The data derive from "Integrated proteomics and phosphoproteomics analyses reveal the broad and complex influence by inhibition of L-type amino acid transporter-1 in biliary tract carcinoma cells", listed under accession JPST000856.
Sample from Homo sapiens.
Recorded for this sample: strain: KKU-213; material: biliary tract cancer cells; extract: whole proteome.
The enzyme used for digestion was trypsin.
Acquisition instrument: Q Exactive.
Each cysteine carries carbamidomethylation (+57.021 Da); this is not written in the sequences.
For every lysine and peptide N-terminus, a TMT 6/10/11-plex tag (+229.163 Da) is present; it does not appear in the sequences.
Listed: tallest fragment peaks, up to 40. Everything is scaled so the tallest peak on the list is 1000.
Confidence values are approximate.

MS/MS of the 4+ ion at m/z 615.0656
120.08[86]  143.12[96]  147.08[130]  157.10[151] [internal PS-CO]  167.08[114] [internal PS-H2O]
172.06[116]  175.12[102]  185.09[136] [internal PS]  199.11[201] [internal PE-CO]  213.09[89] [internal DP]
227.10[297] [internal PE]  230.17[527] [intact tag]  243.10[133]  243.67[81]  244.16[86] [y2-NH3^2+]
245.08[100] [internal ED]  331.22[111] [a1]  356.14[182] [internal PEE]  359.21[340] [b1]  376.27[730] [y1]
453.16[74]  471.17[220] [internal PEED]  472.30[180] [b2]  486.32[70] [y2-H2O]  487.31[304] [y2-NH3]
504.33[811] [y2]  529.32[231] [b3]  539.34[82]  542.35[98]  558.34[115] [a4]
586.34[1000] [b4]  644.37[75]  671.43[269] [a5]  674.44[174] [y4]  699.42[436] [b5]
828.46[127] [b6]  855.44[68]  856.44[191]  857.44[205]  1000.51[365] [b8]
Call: ELGGLEGDPSPEEDEGIQK
Match confidence: 99%
Lower-ranked matches: n/a
Modifications: only the fixed ones | Elemental formula: C99[13C]8H171N23[15N]2O40 | Calculated mass: 2456.2324 Da | Precursor mass error: +0.4 ppm | Share of listed intensity explained: 83% | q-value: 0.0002 | Organism: Homo sapiens | Order not fixed by the main ion series: G7-D8, P9-E15, G16-I17